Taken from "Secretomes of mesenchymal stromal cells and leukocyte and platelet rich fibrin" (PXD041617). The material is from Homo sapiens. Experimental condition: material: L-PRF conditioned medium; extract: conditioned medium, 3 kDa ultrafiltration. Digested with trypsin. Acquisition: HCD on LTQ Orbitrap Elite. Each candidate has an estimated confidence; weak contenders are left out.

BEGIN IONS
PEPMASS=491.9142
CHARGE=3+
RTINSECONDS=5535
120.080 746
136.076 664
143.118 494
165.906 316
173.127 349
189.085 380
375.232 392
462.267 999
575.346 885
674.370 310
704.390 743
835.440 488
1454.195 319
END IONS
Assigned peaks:
136.08 → imm. Y
189.09 → b2
375.23 → y3
462.27 → y4
575.35 → y5
704.39 → y6
835.44 → y7
Best candidate: STSTVYMELSSLR 0.99
Elemental formula: C62H104N16O23S; Intensity explained: 64%; Cleavages seen: 6 of 12; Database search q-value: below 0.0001; From protein: Immunoglobulin heavy variable 1-46 (IGHV1-46, P01743); Precursor neutral mass: 1472.721 Da; Order taken from the database: S1-T2, S3-Y6, S11-R13